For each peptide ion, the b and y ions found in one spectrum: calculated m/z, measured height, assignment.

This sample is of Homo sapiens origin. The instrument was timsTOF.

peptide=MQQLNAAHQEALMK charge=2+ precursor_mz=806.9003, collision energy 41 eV
686.329;100.0% [b6]
260.106;99.0% [b2]
501.249;96.9% [b4]
757.366;90.7% [b7]
1022.484;88.7% [b9]
391.237;85.5% [y3]
615.292;79.4% [b5]
927.472;79.4% [y8]
856.435;75.2% [y7]
462.274;71.1% [y4]
388.165;60.8% [b3]
1353.694;59.8% [y12]
1225.636;57.7% [y11]
719.376;56.7% [y6]
1151.526;51.6% [b10]
998.509;46.4% [y9]
591.317;37.1% [y5]
1222.563;35.1% [b11]
1112.552;33.0% [y10]
1335.647;30.9% [b12]

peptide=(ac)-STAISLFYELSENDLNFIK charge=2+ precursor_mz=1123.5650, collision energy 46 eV
502.251;100.0% [b5]
634.392;69.4% [y5]
415.219;68.1% [b4]
521.308;64.6% [y4]
1054.509;54.2% [b9]
615.335;52.1% [b6]
1321.663;34.0% [y11]

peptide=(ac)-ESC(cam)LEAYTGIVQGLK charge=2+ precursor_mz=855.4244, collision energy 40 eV
714.451;100.0% [y7]
815.499;92.9% [y8]
419.123;86.3% [b3]
544.345;80.2% [y5]
978.562;51.9% [y9]
1049.599;48.1% [y10]
532.207;44.8% [b4]
661.250;44.3% [b5]
732.287;42.5% [b6]
1166.503;37.3% [b10]
317.218;35.8% [y3]
895.350;35.4% [b7]
445.277;33.0% [y4]
1291.726;30.7% [y12]
259.092;30.2% [b2]
1178.642;29.7% [y11]
996.398;28.3% [b8]
657.429;26.9% [y6]
1538.788;24.5% [y14]
1563.736;13.7% [b14]

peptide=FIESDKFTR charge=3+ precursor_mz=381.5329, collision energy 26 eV
498.261;100.0% [y8^2+]
423.235;83.8% [y3]
882.432;77.8% [y7]
276.169;65.7% [y4^2+]
441.719;60.2% [y7^2+]
551.330;53.7% [y4]
261.160;52.8% [b2]
666.357;52.8% [y5]
377.198;52.3% [y6^2+]
276.167;18.1% [y2]
753.389;16.2% [y6]

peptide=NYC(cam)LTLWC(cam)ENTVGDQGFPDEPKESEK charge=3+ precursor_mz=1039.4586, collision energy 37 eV
1283.574;100.0% [y22^2+]
529.754;87.6% [y9^2+]
1562.697;82.3% [y14]
551.228;80.5% [b4]
1083.468;76.1% [y19^2+]
781.852;71.7% [y14^2+]
1233.050;70.8% [y21^2+]
717.378;65.5% [y6]
1421.110;62.0% [b24^2+]
631.799;55.8% [y11^2+]
765.360;54.9% [b6]
1340.116;54.9% [y23^2+]
363.187;49.6% [y3]
753.341;49.6% [y13^2+]
951.439;47.8% [b7]
438.144;40.7% [b3]
1058.500;38.1% [y9]
1176.508;36.3% [y20^2+]
1262.590;34.5% [y11]
652.276;31.0% [b5]
1420.131;31.0% [y24^2+]
1111.470;29.2% [b8]
1003.453;21.2% [y18^2+]

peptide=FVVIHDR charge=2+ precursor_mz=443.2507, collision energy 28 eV
639.357;100.0% [y5]
427.205;71.7% [y3]
346.213;39.1% [b3]
290.146;38.3% [y2]
540.289;38.3% [y4]
738.426;36.1% [y6]
247.144;15.2% [b2]

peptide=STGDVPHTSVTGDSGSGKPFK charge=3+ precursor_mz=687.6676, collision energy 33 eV
936.958;100.0% [y19^2+]
743.326;91.2% [b16^2+]
490.246;86.6% [y10^2+]
684.344;85.4% [y14^2+]
360.706;84.8% [y7^2+]
699.810;83.1% [b15^2+]
404.222;81.3% [y8^2+]
576.350;80.7% [y5]
541.759;70.8% [b11^2+]
590.304;70.8% [y12^2+]
460.204;67.8% [b5]
627.784;67.2% [b13^2+]
540.770;62.5% [y11^2+]
663.382;59.1% [y6]
801.400;55.0% [y16^2+]
1080.532;49.1% [y11]
1398.613;46.8% [b15]
391.234;46.2% [y3]
519.329;46.2% [y4]
361.135;45.6% [b4]
752.873;45.0% [y15^2+]
461.735;43.3% [y9^2+]
908.447;43.3% [y18^2+]
1082.511;43.3% [b11]
694.315;42.7% [b7]
981.464;40.4% [b10]
720.404;39.2% [y7]
850.934;38.6% [y17^2+]
979.484;38.0% [y10]
987.482;33.9% [y20^2+]
807.436;31.6% [y8]
1341.592;29.2% [b14]
882.395;28.1% [b9]
1254.560;22.8% [b13]
1179.600;21.1% [y12]
922.463;20.5% [y9]
795.363;19.9% [b8]
1367.680;10.5% [y14]

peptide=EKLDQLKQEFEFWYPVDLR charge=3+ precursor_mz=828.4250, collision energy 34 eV
599.351;100.0% [y5]
694.856;79.9% [b11^2+]
762.414;69.0% [y6]
492.280;64.0% [b8^2+]
288.203;62.4% [y2]
630.335;61.5% [b10^2+]
556.801;59.4% [b9^2+]
768.391;56.1% [b12^2+]
1113.565;55.7% [y17^2+]
999.510;54.4% [y15^2+]
548.285;52.3% [y8^2+]
861.430;50.6% [b13^2+]
614.314;49.0% [b5]
381.711;47.3% [y6^2+]
948.494;47.3% [y7]
486.256;41.8% [b4]
1057.023;37.2% [y16^2+]
686.340;35.2% [y10^2+]
1098.536;34.7% [b17^2+]
991.488;34.3% [b15^2+]
942.962;33.9% [b14^2+]
935.480;32.6% [y14^2+]
1259.663;31.4% [b10]
403.230;30.1% [y3]
983.552;29.7% [b8]
814.891;28.0% [y12^2+]
1155.078;27.6% [b18^2+]
371.229;27.2% [b3]
1224.605;27.2% [y9]
258.145;26.8% [b2]
1095.562;24.3% [y8]
1112.595;23.9% [b9]
1535.774;23.9% [b12]
855.493;19.3% [b7]
1388.706;18.8% [b11]
727.398;16.7% [b6]
1371.673;15.9% [y10]

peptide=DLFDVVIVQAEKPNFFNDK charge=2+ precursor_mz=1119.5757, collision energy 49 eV
802.435;100.0% [b7]
523.251;92.8% [y4]
590.282;72.0% [b5]
1100.599;72.0% [b10]
689.350;67.2% [b6]
670.320;64.8% [y5]
376.183;60.0% [y3]
1549.801;58.4% [y13]
1009.510;52.0% [y8]
1229.641;48.8% [b11]
1209.590;45.6% [y10]
1357.736;36.0% [b12]
881.415;33.6% [y7]
491.214;28.0% [b4]
1029.562;24.8% [b9]
1337.648;18.4% [y11]

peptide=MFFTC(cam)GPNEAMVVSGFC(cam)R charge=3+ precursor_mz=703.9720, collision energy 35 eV
725.340;100.0% [y6]
626.271;80.5% [y5]
335.150;41.0% [y2]
712.326;39.5% [y13^2+]
1084.423;33.0% [b9]
955.449;27.2% [y8]
1286.500;21.5% [b11]
527.232;21.1% [b4]
539.240;20.3% [y4]
1026.486;19.2% [y9]
824.408;17.6% [y7]
1155.529;16.5% [y10]
482.218;13.8% [y3]
1155.460;11.9% [b10]

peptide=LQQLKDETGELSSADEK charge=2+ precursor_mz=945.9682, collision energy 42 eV
242.150;100.0% [b2]
370.208;99.2% [b3]
276.155;95.8% [y2]
549.251;75.2% [y5]
483.293;66.9% [b4]
749.368;65.3% [y7]
956.505;65.3% [b8]
1036.479;63.6% [y10]
636.284;58.7% [y6]
1280.549;48.8% [y12]
462.219;43.0% [y4]
726.414;41.3% [b6]
1165.522;36.4% [y11]
855.457;33.9% [b7]
611.388;33.1% [b5]
1255.653;33.1% [b11]
1615.781;30.6% [b15]
1408.644;27.3% [y13]
1649.786;27.3% [y15]
935.432;25.6% [y9]

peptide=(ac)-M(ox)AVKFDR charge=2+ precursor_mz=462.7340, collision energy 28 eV
565.309;100.0% [y4]
261.090;40.3% [b2]
635.322;15.9% [b5]
360.159;15.8% [b3]
664.378;14.3% [y5]
488.254;4.7% [b4]

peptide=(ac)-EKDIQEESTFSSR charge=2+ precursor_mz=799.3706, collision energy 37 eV
528.266;100.0% [b4]
1070.475;98.0% [y9]
597.299;89.1% [y5]
415.182;88.1% [b3]
813.374;86.1% [y7]
1183.559;79.2% [y10]
1336.590;73.3% [b11]
656.325;66.4% [b5]
942.416;65.3% [y8]
914.410;62.4% [b7]
496.251;51.5% [y4]
785.368;43.6% [b6]
684.331;40.6% [y6]
1249.558;36.6% [b10]
1298.586;34.6% [y11]